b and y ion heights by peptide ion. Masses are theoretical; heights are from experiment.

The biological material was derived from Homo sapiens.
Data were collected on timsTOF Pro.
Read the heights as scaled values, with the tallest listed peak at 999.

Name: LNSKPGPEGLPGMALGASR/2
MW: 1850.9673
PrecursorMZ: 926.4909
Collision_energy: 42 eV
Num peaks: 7
443.261 999 b4
597.336 694 b6
705.371 721 y7
762.393 624 y8
859.445 139 y9
1312.668 278 y14
1409.721 153 y15

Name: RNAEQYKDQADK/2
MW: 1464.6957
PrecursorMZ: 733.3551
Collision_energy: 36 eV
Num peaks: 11
262.140 539 y2
333.177 274 y3
461.235 999 y4
471.231 215 b4
576.262 372 y5
599.290 206 b5
762.353 98 b6
890.448 450 b7
1005.475 274 b8
1133.533 245 b9
1204.571 470 b10

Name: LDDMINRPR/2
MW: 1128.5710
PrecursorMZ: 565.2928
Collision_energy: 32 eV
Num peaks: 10
229.118 999 b2
272.172 413 y2
344.145 666 b3
475.186 400 b4
542.316 972 y4
588.270 333 b5
655.400 346 y5
786.440 333 y6
858.414 133 b7
1016.494 693 y8

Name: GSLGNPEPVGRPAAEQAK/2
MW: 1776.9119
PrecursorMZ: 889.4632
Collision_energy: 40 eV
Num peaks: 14
218.150 77 y2
258.145 415 b3
346.208 192 y3
429.209 400 b5
475.251 77 y4
526.262 461 b6
655.305 100 b7
714.378 999 y7
851.426 330 b9
927.501 200 y9
1123.622 85 y11
1252.664 215 y12
1349.717 184 y13
1432.718 177 b15

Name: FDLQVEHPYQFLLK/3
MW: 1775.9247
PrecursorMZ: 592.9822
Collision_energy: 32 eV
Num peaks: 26
260.197 846 y2
263.103 948 b2
373.281 357 y3
376.187 979 b3
454.766 642 y7^2+
483.738 510 b8^2+
504.245 214 b4
520.349 897 y4
523.295 979 y8^2+
565.269 714 b9^2+
587.816 591 y9^2+
603.314 224 b5
629.299 438 b10^2+
637.351 754 y10^2+
648.408 265 y5
701.380 999 y11^2+
732.356 275 b6
757.922 438 y12^2+
811.471 489 y6
815.435 224 y13^2+
815.917 652 b13^2+
869.415 112 b7
908.524 560 y7
1045.583 255 y8
1174.625 255 y9
1257.590 316 b10

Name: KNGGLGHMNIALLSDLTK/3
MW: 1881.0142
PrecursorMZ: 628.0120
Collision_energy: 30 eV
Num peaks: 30
248.160 754 y2
300.167 421 b3
332.680 657 b7^2+
361.245 412 y3
398.200 535 b8^2+
455.222 605 b9^2+
476.271 184 y4
511.764 675 b10^2+
527.294 202 b6
547.282 798 b11^2+
563.304 447 y5
603.824 552 b12^2+
660.366 798 b13^2+
664.353 175 b7
676.388 237 y6
678.371 219 y12^2+
703.882 228 b14^2+
706.882 579 y13^2+
761.396 430 b15^2+
763.424 438 y14^2+
789.472 473 y7
791.935 859 y15^2+
795.393 482 b8
820.445 508 y16^2+
860.509 272 y8
877.467 999 y17^2+
909.436 202 b9
973.593 710 y9
1022.520 315 b10
1087.636 438 y10

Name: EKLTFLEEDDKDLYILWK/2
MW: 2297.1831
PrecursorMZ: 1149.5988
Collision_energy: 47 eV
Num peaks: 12
333.192 182 y2
371.229 708 b3
446.276 454 y3
472.277 563 b4
559.360 236 y4
619.345 944 b5
722.424 799 y5
732.429 999 b6
835.508 818 y6
861.472 236 b7
990.514 890 b8
1105.541 944 b9

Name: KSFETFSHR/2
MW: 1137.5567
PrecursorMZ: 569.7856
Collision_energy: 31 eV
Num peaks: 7
399.210 511 y3
492.245 593 b4
546.278 720 y4
647.326 755 y5
776.369 488 y6
923.437 999 y7
1010.469 627 y8

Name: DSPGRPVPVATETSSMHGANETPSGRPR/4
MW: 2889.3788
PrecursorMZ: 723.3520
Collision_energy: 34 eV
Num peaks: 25
335.193 999 y6^2+
385.717 556 y7^2+
403.711 897 b8^2+
513.242 545 b5
539.288 601 b11^2+
571.289 965 y11^2+
572.326 624 y5
603.809 681 b12^2+
610.294 511 b6
639.819 942 y12^2+
654.333 636 b13^2+
669.379 454 y6
705.339 431 y13^2+
709.363 590 b7
748.855 295 y14^2+
792.371 534 y15^2+
842.895 522 y16^2+
905.484 511 b9
907.416 329 y17^2+
957.940 568 y18^2+
976.521 659 b10
993.458 772 y19^2+
996.466 726 b20^2+
1042.993 465 y20^2+
1141.571 840 y11

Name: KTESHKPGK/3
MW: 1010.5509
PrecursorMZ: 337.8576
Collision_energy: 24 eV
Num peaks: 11
283.674 999 y5^2+
292.145 402 b5^2+
301.187 851 y3
391.711 426 y7^2+
429.282 591 y4
433.230 343 b8^2+
442.235 337 y8^2+
446.225 236 b4
566.341 95 y5
583.283 65 b5
653.373 201 y6

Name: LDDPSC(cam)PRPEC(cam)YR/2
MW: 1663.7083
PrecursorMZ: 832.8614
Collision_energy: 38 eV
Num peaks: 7
338.182 336 y2
344.145 363 b3
498.213 236 y3
688.261 427 b6
724.308 999 y5
977.462 554 y7
1167.510 109 b10

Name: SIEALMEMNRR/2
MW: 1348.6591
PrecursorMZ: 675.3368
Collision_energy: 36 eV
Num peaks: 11
330.166 999 b3
401.203 911 b4
514.287 438 b5
576.303 377 y4
645.328 543 b6
705.346 447 y5
836.387 394 y6
949.471 386 y7
1020.508 272 y8
1149.550 377 y9
1175.555 219 b10

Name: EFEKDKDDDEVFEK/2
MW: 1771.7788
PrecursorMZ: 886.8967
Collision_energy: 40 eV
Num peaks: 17
276.155 741 y2
277.118 516 b2
423.224 999 y3
522.292 118 y4
534.256 301 b4
649.283 247 b5
651.335 752 y5
766.362 279 y6
777.378 677 b6
881.389 129 y7
892.405 301 b7
996.416 140 y8
1007.432 462 b8
1122.459 107 b9
1239.538 290 y10
1251.501 118 b10
1350.570 483 b11

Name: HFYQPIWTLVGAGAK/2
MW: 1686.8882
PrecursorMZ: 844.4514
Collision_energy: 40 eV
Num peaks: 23
218.150 24 y2
275.171 104 y3
285.135 362 b2
346.208 98 y4
403.230 240 y5
448.198 362 b3
502.298 221 y6
576.257 999 b4
615.382 174 y7
673.309 97 b5
716.430 247 y8
786.393 150 b6
902.509 72 y9
972.473 107 b7
1015.594 53 y10
1073.520 86 b8
1112.646 224 y11
1186.604 43 b9
1240.705 55 y12
1285.673 21 b10
1403.768 53 y13
1541.790 48 b14
1550.837 41 y14